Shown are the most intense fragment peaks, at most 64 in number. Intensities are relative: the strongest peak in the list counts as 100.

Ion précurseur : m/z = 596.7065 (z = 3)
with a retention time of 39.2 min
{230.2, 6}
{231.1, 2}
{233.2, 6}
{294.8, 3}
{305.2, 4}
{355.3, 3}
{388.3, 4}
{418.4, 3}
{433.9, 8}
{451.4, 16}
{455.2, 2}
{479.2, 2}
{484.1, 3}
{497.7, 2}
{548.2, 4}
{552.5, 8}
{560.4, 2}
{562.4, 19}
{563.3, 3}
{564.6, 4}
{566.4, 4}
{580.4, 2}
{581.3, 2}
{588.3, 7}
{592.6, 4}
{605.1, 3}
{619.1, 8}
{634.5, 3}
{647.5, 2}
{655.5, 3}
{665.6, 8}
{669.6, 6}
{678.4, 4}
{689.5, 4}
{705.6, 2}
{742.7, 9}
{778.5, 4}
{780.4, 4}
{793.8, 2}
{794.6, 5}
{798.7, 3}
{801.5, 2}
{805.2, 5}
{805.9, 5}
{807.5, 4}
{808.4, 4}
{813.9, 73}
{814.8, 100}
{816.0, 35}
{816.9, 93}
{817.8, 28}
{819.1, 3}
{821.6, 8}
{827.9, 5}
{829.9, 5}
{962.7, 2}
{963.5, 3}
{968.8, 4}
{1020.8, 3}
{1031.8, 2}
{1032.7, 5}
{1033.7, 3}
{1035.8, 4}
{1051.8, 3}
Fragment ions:
- y(1), 451.4
- y(2), 552.5
- y(3), 665.6
- y(4), 794.6
- b(4)^2+, 562.4
- b(5)^2+, 619.1
- b(6)^2+, 669.6
- y(3)-H2O, 647.5
Hits: {"(+304.21)-K(+304.21)EQELTK(+304.21)": 0.90}
Precursor mass error: +0.1 ppm
Matched intensity: 12%
Protein: Golgin subfamily A member 4 (GOLGA4, Q13439)
Position in protein: 492-498
Species: Homo sapiens
Measured neutral mass: 1787.098 Da

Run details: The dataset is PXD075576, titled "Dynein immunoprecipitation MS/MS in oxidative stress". Sample species: Homo sapiens. Peptides were produced with trypsin as the protease. MS instrument: Orbitrap Eclipse | fragmentation: HCD. Low-resolution MS/MS; allow 0.5 m/z on fragment masses.